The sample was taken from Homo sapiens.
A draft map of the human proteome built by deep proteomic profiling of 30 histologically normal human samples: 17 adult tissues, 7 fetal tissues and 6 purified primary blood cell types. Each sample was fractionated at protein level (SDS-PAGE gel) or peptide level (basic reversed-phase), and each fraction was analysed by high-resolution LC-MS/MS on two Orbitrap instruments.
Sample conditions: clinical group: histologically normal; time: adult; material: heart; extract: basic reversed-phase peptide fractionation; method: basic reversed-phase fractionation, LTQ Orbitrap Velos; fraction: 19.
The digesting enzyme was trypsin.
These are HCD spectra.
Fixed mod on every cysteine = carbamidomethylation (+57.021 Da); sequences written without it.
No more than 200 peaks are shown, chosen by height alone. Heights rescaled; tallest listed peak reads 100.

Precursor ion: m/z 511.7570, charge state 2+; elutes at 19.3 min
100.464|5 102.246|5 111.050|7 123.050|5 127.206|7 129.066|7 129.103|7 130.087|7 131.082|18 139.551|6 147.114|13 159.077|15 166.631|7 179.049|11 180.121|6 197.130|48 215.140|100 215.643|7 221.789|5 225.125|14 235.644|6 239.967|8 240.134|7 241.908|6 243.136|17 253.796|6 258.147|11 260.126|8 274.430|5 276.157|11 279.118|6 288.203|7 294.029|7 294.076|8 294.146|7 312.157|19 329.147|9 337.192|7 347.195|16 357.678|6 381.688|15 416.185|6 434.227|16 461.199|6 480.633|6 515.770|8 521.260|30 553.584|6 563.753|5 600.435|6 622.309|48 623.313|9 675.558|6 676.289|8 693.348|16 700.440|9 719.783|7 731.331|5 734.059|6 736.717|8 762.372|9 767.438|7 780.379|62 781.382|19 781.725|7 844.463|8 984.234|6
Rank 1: ELSATSSAQ[Deamidated]K
Conf.: firm, 99%
Modified residues: deamidation on Q9
Formula: C41H71N11O19
Monoisotopic mass: 1021.4928 Da
Share of listed intensity explained: 58%
Cleavages seen: 8 of 9
Protein: Titin (TTN, Q8WZ42)
Protein positions: 845-854
Organism: Homo sapiens
Observed mass: 1021.499 Da
Order not shown by the fragments: E1-L2
Matched peaks: y1 147.114, y2 276.157, y3 347.195, y4 434.227, y5 521.260, y6 622.309, y7 693.348, y8 780.379, b2 243.136, y1-H2O 129.103, y1-NH3 130.087, y2-H2O 258.147, y8-H2O 762.372, y8-H2O(2+) 381.688, b2-H2O 225.125, b3-H2O 312.157, a2 215.140, int(SA-CO) 131.082, int(SA) 159.077, int(SAT) 260.126, y6 isotope 623.313, y8 isotope 781.382